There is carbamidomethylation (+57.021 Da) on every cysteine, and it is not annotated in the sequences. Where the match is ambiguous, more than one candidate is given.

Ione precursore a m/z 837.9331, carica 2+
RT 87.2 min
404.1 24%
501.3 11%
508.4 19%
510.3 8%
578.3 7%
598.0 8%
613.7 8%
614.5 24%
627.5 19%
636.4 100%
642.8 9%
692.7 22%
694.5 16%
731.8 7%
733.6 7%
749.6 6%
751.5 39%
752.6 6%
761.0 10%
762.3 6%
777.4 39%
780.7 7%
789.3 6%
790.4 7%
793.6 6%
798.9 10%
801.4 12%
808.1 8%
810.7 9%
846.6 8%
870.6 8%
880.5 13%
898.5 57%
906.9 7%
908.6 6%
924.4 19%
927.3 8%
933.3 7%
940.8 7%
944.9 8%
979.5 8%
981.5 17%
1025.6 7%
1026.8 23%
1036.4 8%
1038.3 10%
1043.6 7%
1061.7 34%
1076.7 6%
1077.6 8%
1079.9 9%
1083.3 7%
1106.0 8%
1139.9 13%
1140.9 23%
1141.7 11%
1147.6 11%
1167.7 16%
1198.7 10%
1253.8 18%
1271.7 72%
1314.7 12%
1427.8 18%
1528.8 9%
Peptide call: (fo)-DFLPLYFGWFLTK
ID confidence: 90%
Modified residues: formylation on the N-terminus | Precursor mass error: +1.4 ppm | Explained intensity: 61% | Cleavages seen: 10 of 12 | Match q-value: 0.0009 | Neutral mass: 1673.852 Da | Residues whose order the peaks leave open: D1-L3
What each peak is:
404.1 24% <b(3)>
501.3 11% <b(4)>
508.4 19% <y(4)>
510.3 8% <?>
578.3 7% <?>
598.0 8% <?>
613.7 8% <?>
614.5 24% <b(5)>
627.5 19% <y(10)-18^2>
636.4 100% <y(10)^2>
642.8 9% <?>
692.7 22% <?>
694.5 16% <y(5)>
731.8 7% <?>
733.6 7% <y(6)-18>
749.6 6% <?>
751.5 39% <y(6)>
752.6 6% <y(6) 13C>
761.0 10% <?>
762.3 6% <?>
777.4 39% <b(6)>
780.7 7% <?>
789.3 6% <?>
790.4 7% <?>
793.6 6% <?>
798.9 10% <?>
801.4 12% <?>
808.1 8% <?>
810.7 9% <?>
846.6 8% <?>
870.6 8% <?>
880.5 13% <y(7)-18>
898.5 57% <y(7)>
906.9 7% <?>
908.6 6% <?>
924.4 19% <b(7)>
927.3 8% <?>
933.3 7% <?>
940.8 7% <?>
944.9 8% <?>
979.5 8% <?>
981.5 17% <b(8)>
1025.6 7% <?>
1026.8 23% <?>
1036.4 8% <?>
1038.3 10% <?>
1043.6 7% <y(8)-18>
1061.7 34% <y(8)>
1076.7 6% <?>
1077.6 8% <?>
1079.9 9% <?>
1083.3 7% <?>
1106.0 8% <?>
1139.9 13% <?>
1140.9 23% <?>
1141.7 11% <?>
1147.6 11% <?>
1167.7 16% <b(9)>
1198.7 10% <?>
1253.8 18% <y(10)-18>
1271.7 72% <y(10)>
1314.7 12% <b(10)>
1427.8 18% <b(11)>
1528.8 9% <b(12)>

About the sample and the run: Species in the dataset: Mus musculus and Rattus norvegicus. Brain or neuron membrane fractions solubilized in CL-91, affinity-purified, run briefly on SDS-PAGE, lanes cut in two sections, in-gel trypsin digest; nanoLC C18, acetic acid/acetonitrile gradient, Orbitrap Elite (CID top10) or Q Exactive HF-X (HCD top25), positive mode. Sample conditions: material: brain membrane fraction; treatment: affinity purification with anti-NRX1-3; method: Orbitrap Elite, CID top10. Proteins were subjected to digestion with trypsin. The experiment used CID for fragmentation. Fragment tolerance: 0.5 m/z.